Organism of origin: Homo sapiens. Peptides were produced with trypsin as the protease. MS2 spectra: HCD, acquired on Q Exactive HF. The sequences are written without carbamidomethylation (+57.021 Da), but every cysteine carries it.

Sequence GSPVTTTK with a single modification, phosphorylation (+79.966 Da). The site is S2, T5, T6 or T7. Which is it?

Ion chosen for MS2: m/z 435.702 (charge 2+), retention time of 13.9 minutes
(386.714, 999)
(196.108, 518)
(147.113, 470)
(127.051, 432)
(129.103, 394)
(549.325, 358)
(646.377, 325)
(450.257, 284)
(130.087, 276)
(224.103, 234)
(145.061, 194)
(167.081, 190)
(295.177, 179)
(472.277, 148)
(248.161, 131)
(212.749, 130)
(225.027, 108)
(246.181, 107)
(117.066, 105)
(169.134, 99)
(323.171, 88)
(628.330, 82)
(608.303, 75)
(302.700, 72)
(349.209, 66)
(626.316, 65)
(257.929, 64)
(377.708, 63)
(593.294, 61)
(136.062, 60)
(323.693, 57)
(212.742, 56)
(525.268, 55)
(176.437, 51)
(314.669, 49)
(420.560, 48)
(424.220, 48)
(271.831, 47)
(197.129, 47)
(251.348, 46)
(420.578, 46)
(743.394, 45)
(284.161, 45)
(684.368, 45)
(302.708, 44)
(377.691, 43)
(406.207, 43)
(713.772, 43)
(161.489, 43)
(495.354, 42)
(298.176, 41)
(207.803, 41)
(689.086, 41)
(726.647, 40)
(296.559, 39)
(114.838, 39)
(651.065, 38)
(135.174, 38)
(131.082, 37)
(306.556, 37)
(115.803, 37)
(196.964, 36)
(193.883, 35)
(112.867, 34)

Assigned site S2: GS(+79.97)PVTTTK. Fits S2, not T5: y4 at 450.257, y5 at 549.325 and y6 at 646.377. y4 at 450.257, y5 at 549.325 and y6 at 646.377 can be matched with the modification on S2, but not with it on T6. Modification at S2 explains y4 at 450.257, y5 at 549.325 and y6 at 646.377; modification at T7 does not.

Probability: 99%
Peak annotations: b2-H3PO4 (127.051) | y1-H2O (129.103) | y1-NH3 (130.087) | y1 (147.113) | int PV-CO (169.134) | int PV (197.129) | b3-H3PO4 (224.103) | b2 (225.027) | y2 (248.161) | int PVT (298.176) | b4-H3PO4 (323.171) | y6++ (323.693) | y3 (349.209) | p-H3PO4++ (386.714) | b5-H3PO4 (424.220) | y4 (450.257) | b6-H3PO4 (525.268) | y5 (549.325) | b7-H3PO4 (626.316) | y6 (646.377)